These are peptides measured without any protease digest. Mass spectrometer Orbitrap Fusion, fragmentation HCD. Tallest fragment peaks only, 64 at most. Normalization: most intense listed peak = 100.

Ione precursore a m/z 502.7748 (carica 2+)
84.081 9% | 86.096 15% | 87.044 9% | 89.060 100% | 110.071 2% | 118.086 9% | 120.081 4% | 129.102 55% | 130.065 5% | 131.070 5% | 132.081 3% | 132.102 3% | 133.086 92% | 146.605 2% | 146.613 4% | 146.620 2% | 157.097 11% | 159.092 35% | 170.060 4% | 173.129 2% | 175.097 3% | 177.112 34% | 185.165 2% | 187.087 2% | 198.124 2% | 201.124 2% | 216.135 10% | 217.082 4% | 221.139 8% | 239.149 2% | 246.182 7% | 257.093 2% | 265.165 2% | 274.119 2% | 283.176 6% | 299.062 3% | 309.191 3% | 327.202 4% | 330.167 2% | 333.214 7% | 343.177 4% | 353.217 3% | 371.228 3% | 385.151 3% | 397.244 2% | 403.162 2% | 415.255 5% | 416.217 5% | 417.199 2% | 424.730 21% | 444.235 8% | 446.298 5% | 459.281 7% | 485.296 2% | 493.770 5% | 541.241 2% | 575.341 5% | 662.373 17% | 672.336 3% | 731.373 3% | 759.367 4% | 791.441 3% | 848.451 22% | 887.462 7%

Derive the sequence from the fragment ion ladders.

The 2+ precursor ion, m/z 502.7748, has neutral mass 1003.535 Da.

Series: y; read from: C-terminus; start: water plus a proton (19.018):
y1 118.086: +99.068 = V
y2 246.182: +128.096 = K
y3 333.214: +87.032 = S
y4 446.298: +113.084 = L/I
y5 575.341: +129.043 = E
y6 662.373: +87.032 = S
y7 848.451: +186.078 = W
Subtract the last y ion from the whole peptide (MH+): 156.09 = a gap, perhaps R, or G + V

b ladder as read from the N-terminus, with a proton (1.007) as the base:
b(n) 157.097: +156.090 = a gap, perhaps R, or G + V
b(n) 343.177: +186.080 = W
b(n) 672.336: +329.159 = an unresolved gap
b(n) 759.367: +87.031 = S
b(n) 887.462: +128.095 = K
How far from the last b ion to MH+ minus water? 99.07 = V

These steps get as far as [gap 156.090]WSELSKV, leaving the gaps open. Any L could be I.

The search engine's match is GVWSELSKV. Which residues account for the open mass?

GV weighs 156.090, for the gap of 156.090.
The peptide's calculated mass is 1003.534 Da.

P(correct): 99%
Assigned peaks:
m/z 129.102: a2+
m/z 159.092: Imm-W
m/z 848.451: y7+
m/z 424.730: y7++
m/z 662.373: y6+
m/z 86.096: Imm-L/I
m/z 157.097: b2+
m/z 118.086: y1+
m/z 84.081: Imm-K-NH3
m/z 444.235: b8++
m/z 246.182: y2+
m/z 333.214: y3+
m/z 887.462: b8+
m/z 446.298: y4+
m/z 575.341: y5+
m/z 416.217: y7-NH3++
m/z 493.770: p-H2O++
m/z 759.367: b7+
m/z 343.177: b3+
m/z 731.373: a7+
m/z 672.336: b6+
m/z 385.151: int(WSE-H2O)
m/z 403.162: int(WSE)
m/z 330.167: int(SEL)
m/z 541.241: b5-H2O+
m/z 417.199: int(SELS)